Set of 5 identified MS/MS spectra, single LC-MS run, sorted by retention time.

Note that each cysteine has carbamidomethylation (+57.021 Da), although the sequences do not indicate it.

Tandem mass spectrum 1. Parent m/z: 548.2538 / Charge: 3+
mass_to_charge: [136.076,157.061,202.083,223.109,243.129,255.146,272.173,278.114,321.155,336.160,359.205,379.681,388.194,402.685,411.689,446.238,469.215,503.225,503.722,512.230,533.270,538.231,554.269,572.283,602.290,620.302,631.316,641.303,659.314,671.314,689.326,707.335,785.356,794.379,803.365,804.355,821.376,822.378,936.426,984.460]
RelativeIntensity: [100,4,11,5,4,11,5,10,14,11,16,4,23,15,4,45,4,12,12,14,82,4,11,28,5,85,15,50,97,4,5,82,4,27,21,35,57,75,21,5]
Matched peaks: 136.076 imm(Y) | 202.083 NS internal | 243.129 b5 2+ | 255.146 y2-NH3 | 272.173 y2 | 278.114 YN internal | 321.155 b7-H2O 2+ | 359.205 y3 | 388.194 b4 | 402.685 b8-H2O 2+ | 411.689 b8 2+ | 446.238 y4 | 503.225 b10-H2O 2+ | 503.722 b10-NH3 2+ | 512.230 b10 2+ | 533.270 y5 | 554.269 b6-H2O | 572.283 b6 | 602.290 y6-H2O | 620.302 y6 | 631.316 a7 | 641.303 b7-H2O | 659.314 b7 | 689.326 y7-H2O | 707.335 y7 | 794.379 a8 | 803.365 y8-H2O | 821.376 y8 | 822.378 b8 | 936.426 b9
Potential peptides:
* SRGSPSSYNSSSSSPR | 99%
Elemental formula: C64H103N23O28
Explained intensity: 92%
Observed mass: 1641.740 Da

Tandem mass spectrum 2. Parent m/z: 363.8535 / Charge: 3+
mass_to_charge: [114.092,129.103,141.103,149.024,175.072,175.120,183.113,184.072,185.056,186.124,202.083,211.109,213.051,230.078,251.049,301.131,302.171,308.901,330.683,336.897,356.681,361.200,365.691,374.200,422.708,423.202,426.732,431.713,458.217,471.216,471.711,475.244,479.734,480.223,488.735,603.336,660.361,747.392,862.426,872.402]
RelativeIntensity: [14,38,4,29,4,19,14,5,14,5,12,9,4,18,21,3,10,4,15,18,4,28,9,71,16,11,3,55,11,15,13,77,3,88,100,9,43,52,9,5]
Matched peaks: 175.120 y1 | 186.124 GK internal | 202.083 ND-CO internal | 211.109 b2-NH3 | 230.078 ND internal | 301.131 NW internal | 302.171 y4 2+ | 330.683 y5 2+ | 361.200 y2 | 374.200 y6 2+ | 422.708 y7-H2O 2+ | 423.202 y7-NH3 2+ | 431.713 y7 2+ | 458.217 b8 2+ | 475.244 y3 | 479.734 y8-H2O 2+ | 480.223 y8-NH3 2+ | 488.735 y8 2+ | 603.336 y4 | 660.361 y5 | 747.392 y6 | 862.426 y7
Potential peptides:
* LNDSGKNWR | 99%
Elemental formula: C46H72N16O15
Explained intensity: 75%
Observed mass: 1088.539 Da

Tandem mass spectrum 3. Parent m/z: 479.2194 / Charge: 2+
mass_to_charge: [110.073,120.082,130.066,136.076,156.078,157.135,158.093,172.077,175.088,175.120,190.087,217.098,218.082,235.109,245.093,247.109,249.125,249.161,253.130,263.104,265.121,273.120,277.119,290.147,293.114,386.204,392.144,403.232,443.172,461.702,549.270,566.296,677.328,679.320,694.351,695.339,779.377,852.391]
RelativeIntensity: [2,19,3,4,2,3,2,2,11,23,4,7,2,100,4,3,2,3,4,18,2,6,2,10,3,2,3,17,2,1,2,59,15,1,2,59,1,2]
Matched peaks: 120.082 imm(F) | 136.076 imm(Y) | 158.093 y1-NH3 | 175.120 y1 | 235.109 a2 | 245.093 b2-H2O | 249.125 FQ[Deamidated]-CO internal | 263.104 b2 | 265.121 Q[Deamidated]Y-CO internal | 273.120 y2-NH3 | 277.119 FQ[Deamidated] internal | 290.147 y2 | 293.114 Q[Deamidated]Y internal | 386.204 y3-NH3 | 392.144 b3 | 403.232 y3 | 549.270 y4-NH3 | 566.296 y4 | 677.328 y5-H2O | 695.339 y5
Potential peptides:
* DFQ[Deamidated]YIDR | 99%
Elemental formula: C43H60N10O15
Explained intensity: 87%
Observed mass: 956.424 Da

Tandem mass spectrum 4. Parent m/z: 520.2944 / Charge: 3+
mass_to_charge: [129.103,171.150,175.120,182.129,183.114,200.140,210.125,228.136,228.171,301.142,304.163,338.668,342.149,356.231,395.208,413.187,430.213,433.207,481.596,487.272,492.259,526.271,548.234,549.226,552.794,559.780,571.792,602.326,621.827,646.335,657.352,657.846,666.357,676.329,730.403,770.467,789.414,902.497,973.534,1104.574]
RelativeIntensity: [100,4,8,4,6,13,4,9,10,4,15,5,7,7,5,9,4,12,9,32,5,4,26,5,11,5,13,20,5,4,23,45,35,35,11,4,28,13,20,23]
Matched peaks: 175.120 y1 | 200.140 QV-CO internal | 228.136 QV internal | 228.171 b2 | 304.163 y2 | 338.668 y5 2+ | 356.231 b3 | 395.208 y6 2+ | 430.213 QVMA internal | 433.207 y3 | 487.272 y8 2+ | 548.234 y4 | 552.794 y9 2+ | 602.326 y10 2+ | 657.352 y11-H2O 2+ | 657.846 y11-NH3 2+ | 666.357 y11 2+ | 676.329 y5 | 730.403 y12 2+ | 770.467 b7 | 789.414 y6 | 902.497 y7 | 973.534 y8 | 1104.574 y9
Potential peptides:
* VKQVMALLKDEER | 99%
Elemental formula: C67H119N19O21S
Explained intensity: 69%
Observed mass: 1557.861 Da

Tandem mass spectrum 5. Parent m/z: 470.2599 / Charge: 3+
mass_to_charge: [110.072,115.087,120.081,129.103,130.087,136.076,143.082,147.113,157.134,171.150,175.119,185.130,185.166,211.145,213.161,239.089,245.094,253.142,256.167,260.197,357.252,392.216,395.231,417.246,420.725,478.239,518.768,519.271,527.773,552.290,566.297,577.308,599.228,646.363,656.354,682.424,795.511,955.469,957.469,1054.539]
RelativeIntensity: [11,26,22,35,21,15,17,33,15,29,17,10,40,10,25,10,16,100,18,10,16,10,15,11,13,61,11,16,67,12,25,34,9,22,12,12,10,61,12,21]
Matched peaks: 110.072 imm(H) | 115.087 a2 | 129.103 y1-H2O | 130.087 y1-NH3 | 143.082 b2 | 147.113 y1 | 157.134 AI-CO internal | 185.130 AI internal | 185.166 IV-CO internal | 211.145 PL internal | 213.161 IV internal | 256.167 b3 | 260.197 y2 | 357.252 y3 | 392.216 y7 2+ | 420.725 y8 2+ | 478.239 y9 2+ | 518.768 y10-H2O 2+ | 527.773 y10 2+ | 577.308 y11 2+ | 646.363 y6 | 955.469 y9 | 1054.539 y10
Potential peptides:
* AAIVVN[Deamidated]GHGMTPLK | 99%
Elemental formula: C62H105N17O18S
Explained intensity: 63%
Observed mass: 1407.758 Da

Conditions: Species of origin: Homo sapiens. The proteins were cleaved with trypsin. Fragmentation used: HCD.